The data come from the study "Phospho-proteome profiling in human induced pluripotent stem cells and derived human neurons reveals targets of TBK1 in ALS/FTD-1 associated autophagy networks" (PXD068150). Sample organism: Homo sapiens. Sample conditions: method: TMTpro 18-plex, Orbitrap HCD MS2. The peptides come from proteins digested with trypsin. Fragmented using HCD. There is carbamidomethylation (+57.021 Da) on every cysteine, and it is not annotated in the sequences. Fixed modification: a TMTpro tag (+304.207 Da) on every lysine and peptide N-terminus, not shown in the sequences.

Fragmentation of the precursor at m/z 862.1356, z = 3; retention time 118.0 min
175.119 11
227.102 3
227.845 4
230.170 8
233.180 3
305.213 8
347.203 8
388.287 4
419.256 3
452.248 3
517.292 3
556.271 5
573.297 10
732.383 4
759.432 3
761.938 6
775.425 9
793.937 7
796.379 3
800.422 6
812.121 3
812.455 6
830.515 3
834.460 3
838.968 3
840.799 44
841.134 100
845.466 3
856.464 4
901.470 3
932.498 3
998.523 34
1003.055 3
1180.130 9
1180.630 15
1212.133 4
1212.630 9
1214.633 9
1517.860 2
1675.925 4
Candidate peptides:
1. M[+15.9949]ESQLSASKPTGGLPETAR, 99%
Calculated monoisotopic mass: 2583.3823 Da
Backbone bonds with an ion: 10 of 18
Protein: Microtubule-actin cross-linking factor 1, isoforms 6/7 (MACF1, O94854)
Position in protein: 2478-2496
Protein's organism: Homo sapiens
Fragment ions: [(175.12, "y1"), (347.20, "y3"), (573.30, "y5"), (800.42, "y8"), (901.47, "y9"), (998.52, "y10"), (1517.86, "y12"), (759.43, "y12(2+)"), (1675.93, "y14"), (452.25, "b1"), (796.38, "b4"), (793.94, "b9(2+)"), (556.27, "y5-NH3"), (517.29, "b2-CH4SO"), (732.38, "b4-CH4SO"), (845.47, "b5-CH4SO"), (932.50, "b6-CH4SO"), (840.80, "prec-CH4SO(3+)"), (856.46, "prec-NH3(3+)"), (305.21, "intact tag"), (841.13, "prec-CH4SO(3+) iso1")]